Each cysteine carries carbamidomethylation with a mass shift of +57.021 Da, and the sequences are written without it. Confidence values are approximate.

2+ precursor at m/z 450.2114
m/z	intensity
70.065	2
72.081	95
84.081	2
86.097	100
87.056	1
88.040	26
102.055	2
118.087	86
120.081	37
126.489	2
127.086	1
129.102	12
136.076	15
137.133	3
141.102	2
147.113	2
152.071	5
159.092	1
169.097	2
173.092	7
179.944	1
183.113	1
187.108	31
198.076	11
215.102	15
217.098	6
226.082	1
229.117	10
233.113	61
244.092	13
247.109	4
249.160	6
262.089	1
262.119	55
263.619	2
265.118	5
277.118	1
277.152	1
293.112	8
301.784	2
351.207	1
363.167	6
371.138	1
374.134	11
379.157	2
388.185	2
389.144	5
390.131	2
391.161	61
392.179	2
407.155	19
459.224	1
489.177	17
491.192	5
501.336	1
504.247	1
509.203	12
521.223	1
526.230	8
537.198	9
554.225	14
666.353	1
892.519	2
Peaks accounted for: 118.087 = y1 +V; 233.113 = y2 +D; 262.119 = b2 +FN; 391.161 = b3 +E; 554.225 = b4 +Y; 215.102 = y2-H2O; 374.134 = b3-NH3; 537.198 = b4-NH3; 363.167 = a3; 526.230 = a4; 226.082 = internal-NE-H2O; 229.117 = internal-ID; 244.092 = internal-NE; 265.118 = internal-EY-CO; 293.112 = internal-EY; 389.144 = internal-NEY-H2O; 392.179 = internal-YID; 407.155 = internal-NEY; 521.223 = internal-EYID; 72.081 = Imm-V; 86.097 = Imm-L/I; 87.056 = Imm-N; 88.040 = Imm-D; 102.055 = Imm-E; 120.081 = Imm-F; 136.076 = Imm-Y
Top candidate: FNEYIDV (confidence 0.95)
Modified residues: none; Precursor error: +1.1 ppm; Explained intensity: 81%; Bonds covered: 5 of 6; Protein: Ankyrin repeat protein nuc-2 (SMACR_06722, A0A8S8ZSB0); Residues whose order the peaks leave open: F1-N2

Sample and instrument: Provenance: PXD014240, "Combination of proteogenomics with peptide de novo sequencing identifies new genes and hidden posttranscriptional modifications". Source species: Sordaria macrospora. Sample conditions: strain: R19027 (wild type); genotype: wild type; genome: PRJNA391581; material: mycelium; time: 7 days; medium: BMM liquid medium; method: trypsin digestion, pH 8. Protein cleavage by trypsin.